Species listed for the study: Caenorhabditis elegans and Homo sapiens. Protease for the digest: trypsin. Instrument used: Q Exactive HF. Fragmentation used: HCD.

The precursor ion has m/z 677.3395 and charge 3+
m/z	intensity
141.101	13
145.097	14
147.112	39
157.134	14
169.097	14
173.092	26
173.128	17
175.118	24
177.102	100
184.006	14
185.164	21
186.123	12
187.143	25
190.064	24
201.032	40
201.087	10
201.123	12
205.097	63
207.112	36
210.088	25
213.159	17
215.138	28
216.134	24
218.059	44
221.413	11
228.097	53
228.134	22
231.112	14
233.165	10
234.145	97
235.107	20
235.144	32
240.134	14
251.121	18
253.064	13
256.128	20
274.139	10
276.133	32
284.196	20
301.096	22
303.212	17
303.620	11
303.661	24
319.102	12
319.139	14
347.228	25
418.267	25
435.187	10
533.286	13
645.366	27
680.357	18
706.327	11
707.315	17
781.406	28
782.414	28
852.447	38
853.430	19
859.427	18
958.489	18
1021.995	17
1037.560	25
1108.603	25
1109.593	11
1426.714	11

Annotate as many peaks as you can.
147.112 (y1 +K), 234.145 (y2 +S), 347.228 (y3 +I), 418.267 (y4 +A), 533.286 (y5 +D), 680.357 (y6 +F), 781.406 (y7 +T), 852.447 (y8 +A), 1037.560 (y9 +K(cam)), 1108.603 (y10 +A), 1426.714 (y13 +GNF), 218.059 (b2 +GC(cam)), 319.102 (b3 +T), 216.134 (y2-H2O), 201.123 (y4-NH3++), 301.096 (b3-H2O), 190.064 (a2), 256.128 (TAT-H2O internal), 274.139 (TAT internal), 319.139 (GNF internal), 435.187 (ATFD internal)

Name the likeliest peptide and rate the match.
GC(cam)TATLGNFAK(cam)ATFDAISK
Confidence: 90%
Runners-up: none in contention